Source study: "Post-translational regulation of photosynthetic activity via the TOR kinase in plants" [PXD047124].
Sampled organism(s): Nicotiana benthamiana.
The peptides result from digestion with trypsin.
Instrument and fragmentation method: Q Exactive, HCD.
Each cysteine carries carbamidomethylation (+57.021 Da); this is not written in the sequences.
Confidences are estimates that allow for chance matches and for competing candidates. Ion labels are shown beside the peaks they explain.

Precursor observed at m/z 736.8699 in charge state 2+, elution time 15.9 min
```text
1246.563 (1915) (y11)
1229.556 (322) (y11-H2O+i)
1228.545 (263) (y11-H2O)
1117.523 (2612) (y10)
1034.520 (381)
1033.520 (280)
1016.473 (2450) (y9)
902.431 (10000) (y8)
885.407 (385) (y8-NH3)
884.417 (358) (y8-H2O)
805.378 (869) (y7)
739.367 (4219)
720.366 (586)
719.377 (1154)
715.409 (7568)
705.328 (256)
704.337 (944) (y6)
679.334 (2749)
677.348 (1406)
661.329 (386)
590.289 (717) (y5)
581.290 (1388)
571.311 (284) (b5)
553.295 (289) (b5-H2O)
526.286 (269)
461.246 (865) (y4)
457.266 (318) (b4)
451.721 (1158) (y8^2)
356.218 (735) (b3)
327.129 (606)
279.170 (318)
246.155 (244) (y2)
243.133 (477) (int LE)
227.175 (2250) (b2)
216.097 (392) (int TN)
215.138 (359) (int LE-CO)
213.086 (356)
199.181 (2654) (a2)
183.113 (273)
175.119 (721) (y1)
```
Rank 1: LLETNPTNESQAR
P(correct): 0.99
Also possible: none in contention
Mods: none; Monoisotopic mass: 1471.7267 Da; Error: -1.0 ppm; Matched intensity: 59%; Backbone bonds with an ion: 10 of 12; Order not shown by the fragments: S10-Q11